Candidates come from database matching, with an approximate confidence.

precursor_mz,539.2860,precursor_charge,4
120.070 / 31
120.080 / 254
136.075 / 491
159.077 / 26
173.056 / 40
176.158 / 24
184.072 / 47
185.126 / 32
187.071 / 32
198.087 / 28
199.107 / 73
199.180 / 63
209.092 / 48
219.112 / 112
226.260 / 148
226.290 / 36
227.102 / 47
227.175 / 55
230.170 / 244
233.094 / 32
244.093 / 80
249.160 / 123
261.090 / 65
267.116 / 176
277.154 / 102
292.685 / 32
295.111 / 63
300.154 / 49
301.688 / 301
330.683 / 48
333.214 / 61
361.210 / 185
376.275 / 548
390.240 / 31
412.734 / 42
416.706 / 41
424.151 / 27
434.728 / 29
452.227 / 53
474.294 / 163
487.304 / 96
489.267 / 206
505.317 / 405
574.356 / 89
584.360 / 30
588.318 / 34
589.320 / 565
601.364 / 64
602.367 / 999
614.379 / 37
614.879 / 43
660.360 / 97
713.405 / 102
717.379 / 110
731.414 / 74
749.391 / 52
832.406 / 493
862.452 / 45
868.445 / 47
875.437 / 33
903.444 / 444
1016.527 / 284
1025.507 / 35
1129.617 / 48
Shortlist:
#1 (+229.16)-MIDAGDALIYMEPEK(+229.16) (0.99)
PTMs: a TMT 6/10/11-plex tag on the N-terminus and a TMT 6/10/11-plex tag on K15
Molecular formula: C90[13C]8H158N18[15N]2O29S2
Monoisotopic mass: 2153.1154 Da
Source protein: Leucine--tRNA ligase, cytoplasmic (LARS1, Q9P2J5)
Protein positions: 498-512
Residues whose order the peaks leave open: none
Peak assignments:
120.070 / 31 "unknown"
120.080 / 254 "unknown"
136.075 / 491 "immonium Y"
159.077 / 26 "internal-DA-CO"
173.056 / 40 "internal-GD"
176.158 / 24 "unknown"
184.072 / 47 "unknown"
185.126 / 32 "internal-AL"
187.071 / 32 "internal-DA"
198.087 / 28 "unknown"
199.107 / 73 "internal-EP-CO"
199.180 / 63 "internal-LI-CO"
209.092 / 48 "internal-EP-H2O"
219.112 / 112 "unknown"
226.260 / 148 "unknown"
226.290 / 36 "unknown"
227.102 / 47 "internal-EP"
227.175 / 55 "internal-LI"
230.170 / 244 "tag ion"
233.094 / 32 "internal-ME-CO"
244.093 / 80 "internal-DAG"
249.160 / 123 "internal-IY-CO"
261.090 / 65 "internal-ME"
267.116 / 176 "internal-YM-CO"
277.154 / 102 "internal-IY"
292.685 / 32 "y3-H2O 2+"
295.111 / 63 "internal-YM"
300.154 / 49 "internal-IDA"
301.688 / 301 "y3 2+"
330.683 / 48 "unknown"
333.214 / 61 "a1"
361.210 / 185 "b1"
376.275 / 548 "y1"
390.240 / 31 "internal-LIY"
412.734 / 42 "unknown"
416.706 / 41 "unknown"
424.151 / 27 "internal-YME"
434.728 / 29 "unknown"
452.227 / 53 "unknown"
474.294 / 163 "b2"
487.304 / 96 "y2-H2O"
489.267 / 206 "unknown"
505.317 / 405 "y2"
574.356 / 89 "unknown"
584.360 / 30 "y3-H2O"
588.318 / 34 "unknown"
589.320 / 565 "b3"
601.364 / 64 "unknown"
602.367 / 999 "y3"
614.379 / 37 "unknown"
614.879 / 43 "unknown"
660.360 / 97 "b4"
713.405 / 102 "y4-H2O"
717.379 / 110 "b5"
731.414 / 74 "y4"
749.391 / 52 "unknown"
832.406 / 493 "b6"
862.452 / 45 "y5"
868.445 / 47 "unknown"
875.437 / 33 "unknown"
903.444 / 444 "b7"
1016.527 / 284 "b8"
1025.507 / 35 "y6"
1129.617 / 48 "b9"

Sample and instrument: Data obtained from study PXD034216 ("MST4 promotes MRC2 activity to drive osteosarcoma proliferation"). The sample under study is from Homo sapiens. Sample details: strain: SaOS-2; material: osteosarcoma cells; tmt mix: MST4 overexpression and empty vector control, three replicates each. Cleavage enzyme: trypsin. MS2 spectra: HCD, acquired on Orbitrap Fusion.